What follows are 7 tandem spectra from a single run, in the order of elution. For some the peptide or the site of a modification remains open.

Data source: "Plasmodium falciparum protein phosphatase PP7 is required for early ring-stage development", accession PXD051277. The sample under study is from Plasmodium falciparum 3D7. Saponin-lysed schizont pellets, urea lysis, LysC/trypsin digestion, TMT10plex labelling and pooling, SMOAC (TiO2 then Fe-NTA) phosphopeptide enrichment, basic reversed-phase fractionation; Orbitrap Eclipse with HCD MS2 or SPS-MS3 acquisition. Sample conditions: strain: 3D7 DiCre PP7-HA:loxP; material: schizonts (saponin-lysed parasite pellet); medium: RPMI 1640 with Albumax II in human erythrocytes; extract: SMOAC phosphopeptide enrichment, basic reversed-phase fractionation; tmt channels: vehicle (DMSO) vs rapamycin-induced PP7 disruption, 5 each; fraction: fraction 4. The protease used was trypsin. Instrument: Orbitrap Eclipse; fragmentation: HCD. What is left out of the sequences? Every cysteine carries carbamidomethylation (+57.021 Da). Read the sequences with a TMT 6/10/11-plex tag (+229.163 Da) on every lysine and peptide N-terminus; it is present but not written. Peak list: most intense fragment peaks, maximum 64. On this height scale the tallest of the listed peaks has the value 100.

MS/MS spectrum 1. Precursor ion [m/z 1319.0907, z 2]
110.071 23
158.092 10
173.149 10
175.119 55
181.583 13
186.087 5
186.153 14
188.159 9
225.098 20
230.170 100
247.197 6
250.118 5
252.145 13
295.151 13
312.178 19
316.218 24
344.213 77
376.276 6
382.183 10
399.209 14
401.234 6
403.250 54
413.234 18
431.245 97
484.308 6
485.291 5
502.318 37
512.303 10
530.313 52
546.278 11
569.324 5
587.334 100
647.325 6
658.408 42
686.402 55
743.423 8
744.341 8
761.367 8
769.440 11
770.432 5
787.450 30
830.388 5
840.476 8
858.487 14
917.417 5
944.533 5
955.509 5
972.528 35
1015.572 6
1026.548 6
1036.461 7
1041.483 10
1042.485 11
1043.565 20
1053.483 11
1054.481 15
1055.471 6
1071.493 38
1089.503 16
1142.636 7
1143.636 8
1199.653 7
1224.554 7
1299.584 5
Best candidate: NSVGVTANAVGST(ph)PGSS(ph)NTFSHR as its M+1 isotope
Posterior probability: 55%
Competing matches: NSVGVTANAVGS(ph)TPGSS(ph)NTFSHR as its M+1 isotope (15%); NSVGVTANAVGST(ph)PGS(ph)SNTFSHR as its M+1 isotope (10%); NSVGVTANAVGS(ph)T(ph)PGSSNTFSHR as its M+1 isotope (10%)
The peaks do not settle the modification site.
Protein's organism: Plasmodium falciparum
Precursor neutral mass: 2636.167 Da (M+1 peak)
What each peak is (top candidate): Imm-H = 110.071, y1-NH3 = 158.092, y1 = 175.119, AN internal = 186.087, SH internal = 225.098, whole tag = 230.170, y2-NH3 = 295.151, y2 = 312.178, a1 = 316.218, b1 = 344.213, y3-NH3 = 382.183, y3 = 399.209, a2 = 403.250, b2-H2O = 413.234, b2 = 431.245, a3 = 502.318, b3-H2O = 512.303, b3 = 530.313, y4 = 546.278, b4-H2O = 569.324, b4 = 587.334, y5 = 647.325, a5 = 658.408, b5 = 686.402, y6-NH3 = 744.341, y6 = 761.367, b6-H2O = 769.440, b6 = 787.450, y7-H3PO4 = 830.388, b7-H2O = 840.476, b7 = 858.487, y8-H3PO4 = 917.417, a8 = 944.533, b8-NH3 = 955.509, b8 = 972.528, a9 = 1015.572, b9-NH3 = 1026.548, b9 = 1043.565, y21-H3PO4^2 = 1054.481, y10-H3PO4 = 1071.493, b10 = 1142.636, b10 13C = 1143.636, b11 = 1199.653

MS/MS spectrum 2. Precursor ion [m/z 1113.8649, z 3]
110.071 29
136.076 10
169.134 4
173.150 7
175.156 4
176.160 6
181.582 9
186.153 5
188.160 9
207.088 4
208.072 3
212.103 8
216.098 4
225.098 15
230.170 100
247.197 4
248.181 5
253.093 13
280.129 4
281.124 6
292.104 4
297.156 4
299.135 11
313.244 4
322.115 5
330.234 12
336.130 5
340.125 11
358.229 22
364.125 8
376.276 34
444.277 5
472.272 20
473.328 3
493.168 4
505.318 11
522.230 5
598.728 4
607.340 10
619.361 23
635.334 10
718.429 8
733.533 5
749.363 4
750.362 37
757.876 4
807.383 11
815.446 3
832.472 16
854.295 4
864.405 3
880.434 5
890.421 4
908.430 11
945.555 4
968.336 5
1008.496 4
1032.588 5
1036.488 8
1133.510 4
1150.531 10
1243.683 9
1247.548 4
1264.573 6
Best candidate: QNYNGTQNNLSISHDT(ph)PNSINVNEK
Posterior probability: 55%
Competing matches: QNYNGTQNNLS(ph)ISHDTPNSINVNEK (15%); QNYNGTQNNLSIS(ph)HDTPNSINVNEK (15%); none of these (15%)
The peaks do not settle the modification site.
Protein's organism: Plasmodium falciparum
Precursor neutral mass: 3338.573 Da
What each peak is (top candidate): Imm-H = 110.071, Imm-Y = 136.076, whole tag = 230.170, PNS-H2O internal = 281.124, PNS internal = 299.135, SHD-H2O internal = 322.115, a1 = 330.234, SHD internal = 340.125, b1 = 358.229, y1 = 376.276, a2 = 444.277, b2 = 472.272, y2 = 505.318, a3 = 607.340, y3 = 619.361, b3 = 635.334, y4 = 718.429, y5-NH3 = 815.446, y5 = 832.472, b6-NH3 = 890.421, y6 = 945.555, y7 = 1032.588, y9 = 1243.683

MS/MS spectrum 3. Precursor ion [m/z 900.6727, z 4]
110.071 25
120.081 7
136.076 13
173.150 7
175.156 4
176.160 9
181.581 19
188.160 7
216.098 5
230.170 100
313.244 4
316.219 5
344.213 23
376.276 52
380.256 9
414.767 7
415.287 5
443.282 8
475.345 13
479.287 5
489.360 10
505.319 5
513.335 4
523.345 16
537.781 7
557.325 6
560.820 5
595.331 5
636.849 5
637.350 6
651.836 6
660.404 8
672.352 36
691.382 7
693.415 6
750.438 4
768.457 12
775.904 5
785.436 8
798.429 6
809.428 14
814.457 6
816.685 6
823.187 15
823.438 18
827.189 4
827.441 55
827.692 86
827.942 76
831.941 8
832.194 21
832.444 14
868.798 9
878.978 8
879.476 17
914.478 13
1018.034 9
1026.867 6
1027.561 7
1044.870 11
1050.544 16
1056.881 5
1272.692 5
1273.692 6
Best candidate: NVNDIEIKNEEYNT(ph)S(ph)YES(ph)QRVK
Posterior probability: 30%
Competing matches: NVNDIEIKNEEY(ph)NTS(ph)YES(ph)QRVK (30%); NVNDIEIKNEEY(ph)NT(ph)SYES(ph)QRVK (15%); NVNDIEIKNEEYNTS(ph)Y(ph)ES(ph)QRVK (5%); none of these (20%)
The peaks do not settle the modification site.
Protein's organism: Plasmodium falciparum
Precursor neutral mass: 3598.662 Da
What each peak is (top candidate): Imm-Y = 136.076, whole tag = 230.170, a1 = 316.219, b1 = 344.213, y1 = 376.276, y4^2 = 380.256, y5-H3PO4^2 = 414.767, a2 = 415.287, b2 = 443.282, y2 = 475.345, y6-H3PO4^2 = 479.287, b3 = 557.325, y7-H3PO4^2 = 560.820, b4 = 672.352, b5 = 785.436, b10^2 = 814.457, b11^2 = 878.978, b6 = 914.478, b7 = 1027.561

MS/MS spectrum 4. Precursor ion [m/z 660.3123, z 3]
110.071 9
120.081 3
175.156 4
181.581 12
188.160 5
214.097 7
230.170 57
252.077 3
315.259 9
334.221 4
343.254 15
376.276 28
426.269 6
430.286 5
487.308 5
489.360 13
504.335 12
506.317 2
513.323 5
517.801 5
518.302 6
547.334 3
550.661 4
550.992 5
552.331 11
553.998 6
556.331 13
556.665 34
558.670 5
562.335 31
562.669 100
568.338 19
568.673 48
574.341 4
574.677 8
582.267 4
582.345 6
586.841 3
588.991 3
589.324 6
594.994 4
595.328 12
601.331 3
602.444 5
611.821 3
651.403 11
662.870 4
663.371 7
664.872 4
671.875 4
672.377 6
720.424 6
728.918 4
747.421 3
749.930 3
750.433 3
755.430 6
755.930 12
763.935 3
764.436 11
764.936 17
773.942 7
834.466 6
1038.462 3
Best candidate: LST(ph)S(ph)LRNS(ph)FQK
Posterior probability: 45%
Competing matches: none of these (55%)
Precursor neutral mass: 1977.915 Da
What each peak is: Imm-F = 120.081, whole tag = 230.170, a1 = 315.259, b1 = 343.254, y1 = 376.276, b2 = 430.286, y2-NH3 = 487.308, y2 = 504.335, b3-H3PO4 = 513.323, y7-H3PO4^2 = 552.331, y3 = 651.403, y4-H3PO4 = 720.424, y5-H3PO4 = 834.466

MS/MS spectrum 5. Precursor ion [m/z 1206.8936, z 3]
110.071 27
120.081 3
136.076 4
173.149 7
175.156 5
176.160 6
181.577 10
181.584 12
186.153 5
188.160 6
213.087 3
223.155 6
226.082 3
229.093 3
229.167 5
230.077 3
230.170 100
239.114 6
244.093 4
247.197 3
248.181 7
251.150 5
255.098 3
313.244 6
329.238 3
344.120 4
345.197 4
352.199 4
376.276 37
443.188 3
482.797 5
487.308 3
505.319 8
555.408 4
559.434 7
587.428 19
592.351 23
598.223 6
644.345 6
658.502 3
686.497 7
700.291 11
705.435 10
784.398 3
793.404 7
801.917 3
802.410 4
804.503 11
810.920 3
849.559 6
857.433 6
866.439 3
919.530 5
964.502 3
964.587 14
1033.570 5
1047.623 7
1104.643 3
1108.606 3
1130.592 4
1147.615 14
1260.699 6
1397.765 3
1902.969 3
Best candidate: KVYDT(ph)GS(ph)S(ph)NNDQITHINNDVISEK
Posterior probability: 45%
Competing matches: KVYDT(ph)GS(ph)SNNDQIT(ph)HINNDVISEK (20%); KVYDT(ph)GSS(ph)NNDQIT(ph)HINNDVISEK (15%); KVYDTGS(ph)S(ph)NNDQIT(ph)HINNDVISEK (10%)
The peaks do not settle the modification site.
Protein's organism: Plasmodium falciparum
Precursor neutral mass: 3617.659 Da
What each peak is (top candidate): Imm-H = 110.071, Imm-Y = 136.076, HI-CO internal = 223.155, NN internal = 229.093, ND internal = 230.077, whole tag = 230.170, TH internal = 239.114, DQ internal = 244.093, HI internal = 251.150, NND internal = 344.120, ITH internal = 352.199, y1 = 376.276, NNDV internal = 443.188, b4^2 = 482.797, y2-H2O = 487.308, y2 = 505.319, a1 = 559.434, b1 = 587.428, y3 = 592.351, a2 = 658.502, b2 = 686.497, y4 = 705.435, y5 = 804.503, b3 = 849.559, y6 = 919.530, b4 = 964.587, y7 = 1033.570, b5-H3PO4 = 1047.623, b6-H3PO4 = 1104.643, y8-NH3 = 1130.592, y8 = 1147.615, y9 = 1260.699, y10 = 1397.765

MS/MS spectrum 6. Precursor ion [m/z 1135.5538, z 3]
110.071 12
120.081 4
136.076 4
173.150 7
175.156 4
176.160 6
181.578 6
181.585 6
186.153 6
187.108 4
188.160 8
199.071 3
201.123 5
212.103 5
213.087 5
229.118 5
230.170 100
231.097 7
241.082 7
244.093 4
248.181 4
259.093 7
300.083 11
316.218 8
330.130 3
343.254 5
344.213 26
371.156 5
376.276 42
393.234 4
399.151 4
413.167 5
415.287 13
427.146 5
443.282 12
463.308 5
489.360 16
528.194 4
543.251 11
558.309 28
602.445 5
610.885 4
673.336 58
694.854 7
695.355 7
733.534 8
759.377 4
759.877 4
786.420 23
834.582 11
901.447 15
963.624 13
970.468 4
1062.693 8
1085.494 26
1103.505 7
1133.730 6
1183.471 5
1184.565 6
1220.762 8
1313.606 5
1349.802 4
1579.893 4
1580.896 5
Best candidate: NVDDLDS(ph)DVEEADVTEESAVETKK
Posterior probability: 99%
Modifications: phosphorylation on S7
Theoretical neutral mass: 3403.6376 Da
Protein's organism: Plasmodium falciparum
Precursor neutral mass: 3403.640 Da
Cleavage: one end was not made by the enzyme
What each peak is: VT internal = 201.123, TE-H2O internal = 213.087, DL internal = 229.118, whole tag = 230.170, TE internal = 231.097, EE-H2O internal = 241.082, EE internal = 259.093, a1 = 316.218, VDD internal = 330.130, b1 = 344.213, y1 = 376.276, a2 = 415.287, b2 = 443.282, b3 = 558.309, y7^2 = 610.885, b4 = 673.336, y2 = 733.534, b5 = 786.420, y3 = 834.582, b6 = 901.447, y4 = 963.624, b7-H3PO4 = 970.468, y5 = 1062.693, b8-H3PO4 = 1085.494, y6 = 1133.730, b8 = 1183.471, b9-H3PO4 = 1184.565, y7 = 1220.762, b10-H3PO4 = 1313.606, y8 = 1349.802, y10 = 1579.893, y10 13C = 1580.896

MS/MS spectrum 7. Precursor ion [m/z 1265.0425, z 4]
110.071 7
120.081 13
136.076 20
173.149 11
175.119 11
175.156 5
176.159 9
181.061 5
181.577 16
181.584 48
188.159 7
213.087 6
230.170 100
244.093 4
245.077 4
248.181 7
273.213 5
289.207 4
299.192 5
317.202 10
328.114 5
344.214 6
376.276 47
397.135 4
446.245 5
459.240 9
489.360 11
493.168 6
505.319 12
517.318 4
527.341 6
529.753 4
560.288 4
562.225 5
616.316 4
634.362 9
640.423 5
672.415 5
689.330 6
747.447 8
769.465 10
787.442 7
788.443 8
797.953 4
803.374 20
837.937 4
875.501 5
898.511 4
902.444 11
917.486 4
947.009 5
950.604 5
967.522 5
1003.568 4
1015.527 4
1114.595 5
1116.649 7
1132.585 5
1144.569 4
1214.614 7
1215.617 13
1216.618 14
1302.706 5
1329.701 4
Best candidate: unassigned
Precursor neutral mass: 5056.141 Da